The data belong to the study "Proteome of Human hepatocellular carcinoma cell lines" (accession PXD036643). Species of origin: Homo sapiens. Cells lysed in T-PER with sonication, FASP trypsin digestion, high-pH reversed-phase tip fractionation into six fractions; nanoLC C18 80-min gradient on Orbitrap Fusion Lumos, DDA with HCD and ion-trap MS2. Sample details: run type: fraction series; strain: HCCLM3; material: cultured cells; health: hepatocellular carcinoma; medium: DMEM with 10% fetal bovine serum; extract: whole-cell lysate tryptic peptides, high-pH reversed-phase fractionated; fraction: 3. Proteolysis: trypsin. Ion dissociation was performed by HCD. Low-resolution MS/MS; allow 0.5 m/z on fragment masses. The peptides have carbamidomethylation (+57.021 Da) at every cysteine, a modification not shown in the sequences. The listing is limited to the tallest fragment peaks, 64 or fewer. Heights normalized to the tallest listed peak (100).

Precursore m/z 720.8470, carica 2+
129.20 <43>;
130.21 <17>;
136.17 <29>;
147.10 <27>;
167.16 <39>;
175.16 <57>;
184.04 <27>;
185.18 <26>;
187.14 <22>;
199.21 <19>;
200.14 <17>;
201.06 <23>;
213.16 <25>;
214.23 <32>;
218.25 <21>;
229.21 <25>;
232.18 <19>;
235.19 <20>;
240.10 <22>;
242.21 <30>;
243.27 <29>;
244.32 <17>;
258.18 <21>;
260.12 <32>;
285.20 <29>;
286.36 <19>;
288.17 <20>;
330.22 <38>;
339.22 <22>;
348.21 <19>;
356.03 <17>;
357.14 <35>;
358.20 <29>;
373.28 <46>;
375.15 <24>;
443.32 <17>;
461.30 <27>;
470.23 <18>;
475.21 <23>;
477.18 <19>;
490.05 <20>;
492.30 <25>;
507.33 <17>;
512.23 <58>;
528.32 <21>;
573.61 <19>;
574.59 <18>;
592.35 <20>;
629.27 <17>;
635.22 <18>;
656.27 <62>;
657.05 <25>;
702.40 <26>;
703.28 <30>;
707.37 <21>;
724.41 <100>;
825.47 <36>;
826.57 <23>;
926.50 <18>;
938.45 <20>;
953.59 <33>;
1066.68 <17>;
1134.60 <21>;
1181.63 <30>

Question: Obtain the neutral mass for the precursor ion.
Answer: M = (m/z − 1.00728) × 2 = 1439.679 Da.

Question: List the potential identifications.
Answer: QMDLQTPDSHLR (99%)

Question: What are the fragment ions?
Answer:
m/z 724.41: y6
m/z 512.23: y4
m/z 175.16: y1
m/z 825.47: y7
m/z 357.14: b3-H2O
m/z 953.59: y8
m/z 260.12: b2
m/z 1181.63: y10
m/z 242.21: b2-H2O
m/z 375.15: b3
m/z 826.57: y7+i
m/z 707.37: y6-NH3
m/z 288.17: y2
m/z 232.18: a2
m/z 470.23: b4-H2O
m/z 1066.68: y9

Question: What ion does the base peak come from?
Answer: mz=724.41; ion=y6; description=the last 6 residues (PDSHLR), charge 1+